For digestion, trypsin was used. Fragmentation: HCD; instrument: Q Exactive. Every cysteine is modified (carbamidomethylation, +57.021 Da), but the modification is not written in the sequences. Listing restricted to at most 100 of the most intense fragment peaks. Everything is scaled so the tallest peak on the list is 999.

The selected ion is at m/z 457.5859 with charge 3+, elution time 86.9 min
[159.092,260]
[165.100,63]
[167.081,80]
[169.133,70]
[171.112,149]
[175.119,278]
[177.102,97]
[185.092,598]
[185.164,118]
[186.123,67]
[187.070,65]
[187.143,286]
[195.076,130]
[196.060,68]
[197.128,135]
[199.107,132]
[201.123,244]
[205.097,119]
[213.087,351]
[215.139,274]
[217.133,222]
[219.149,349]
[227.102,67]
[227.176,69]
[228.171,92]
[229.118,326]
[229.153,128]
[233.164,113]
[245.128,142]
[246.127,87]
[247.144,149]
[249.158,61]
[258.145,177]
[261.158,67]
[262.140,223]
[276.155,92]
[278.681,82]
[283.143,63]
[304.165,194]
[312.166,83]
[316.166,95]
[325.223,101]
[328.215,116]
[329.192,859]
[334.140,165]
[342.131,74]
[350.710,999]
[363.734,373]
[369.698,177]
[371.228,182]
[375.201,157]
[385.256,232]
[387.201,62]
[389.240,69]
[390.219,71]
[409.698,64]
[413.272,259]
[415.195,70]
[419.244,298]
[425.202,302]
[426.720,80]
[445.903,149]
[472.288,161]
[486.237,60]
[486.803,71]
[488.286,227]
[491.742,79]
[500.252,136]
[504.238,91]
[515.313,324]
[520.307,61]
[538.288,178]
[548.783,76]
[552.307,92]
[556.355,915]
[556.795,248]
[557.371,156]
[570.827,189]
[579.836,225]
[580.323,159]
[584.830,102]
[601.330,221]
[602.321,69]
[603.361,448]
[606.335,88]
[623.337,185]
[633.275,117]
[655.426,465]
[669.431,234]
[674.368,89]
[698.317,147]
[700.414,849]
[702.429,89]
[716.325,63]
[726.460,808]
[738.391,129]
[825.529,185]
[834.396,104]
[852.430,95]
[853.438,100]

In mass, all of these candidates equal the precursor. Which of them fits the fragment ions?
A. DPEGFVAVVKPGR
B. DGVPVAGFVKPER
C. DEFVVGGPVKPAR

Best fit: A

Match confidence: 0.99
Fragment ions: 175.12 = y1 | 329.19 = y3 | 165.10 = y3++ | 556.36 = y5 | 278.68 = y5++ | 655.43 = y6 | 328.22 = y6++ | 726.46 = y7 | 363.73 = y7++ | 825.53 = y8 | 413.27 = y8++ | 486.80 = y9++ | 515.31 = y10++ | 579.84 = y11++ | 419.24 = y12+++ | 213.09 = b2 | 342.13 = b3 | 716.33 = b7 | 312.17 = y3-NH3 | 570.83 = y11-H2O++ | 195.08 = b2-H2O | 698.32 = b7-H2O | 185.09 = a2 | 304.17 = int(GFV) | 325.22 = int(VKP) | 334.14 = int(EGF) | 375.20 = int(GFVA)